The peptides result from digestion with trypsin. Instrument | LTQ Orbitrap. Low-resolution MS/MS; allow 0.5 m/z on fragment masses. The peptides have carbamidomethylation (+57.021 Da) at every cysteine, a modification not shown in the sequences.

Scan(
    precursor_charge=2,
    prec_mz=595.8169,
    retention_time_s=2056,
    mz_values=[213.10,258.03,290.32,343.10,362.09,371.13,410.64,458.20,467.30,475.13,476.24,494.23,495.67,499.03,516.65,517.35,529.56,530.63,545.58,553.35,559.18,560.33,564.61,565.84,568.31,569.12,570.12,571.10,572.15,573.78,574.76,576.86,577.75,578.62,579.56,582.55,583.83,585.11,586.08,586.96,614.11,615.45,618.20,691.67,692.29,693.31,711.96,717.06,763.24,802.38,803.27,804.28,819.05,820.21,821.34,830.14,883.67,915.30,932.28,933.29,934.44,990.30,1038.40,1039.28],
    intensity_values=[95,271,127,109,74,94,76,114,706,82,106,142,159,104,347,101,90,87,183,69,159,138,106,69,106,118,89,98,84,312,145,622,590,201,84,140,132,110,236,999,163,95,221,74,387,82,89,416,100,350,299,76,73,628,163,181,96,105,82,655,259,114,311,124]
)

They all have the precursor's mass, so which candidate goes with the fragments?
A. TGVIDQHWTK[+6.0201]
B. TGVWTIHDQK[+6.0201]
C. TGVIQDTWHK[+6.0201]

Choose C, TGVIQDTWHK[+6.0201].

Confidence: 99%
Peak identities:
mz,ion
476.24,y3+
692.29,y5+
820.21,y6+
410.64,y6++
933.29,y7+
467.30,y7++
516.65,y8++
258.03,b3+
371.13,b4+
499.03,b5+
614.11,b6+
1038.40,b9+
559.18,y4-H2O+
915.30,y7-H2O+
343.10,a4+
458.20,y3-H2O+ or y7-H2O++
586.96,prec-H2O++
693.31,y5+ isotope
821.34,y6+ isotope
934.44,y7+ isotope
1039.28,b9+ isotope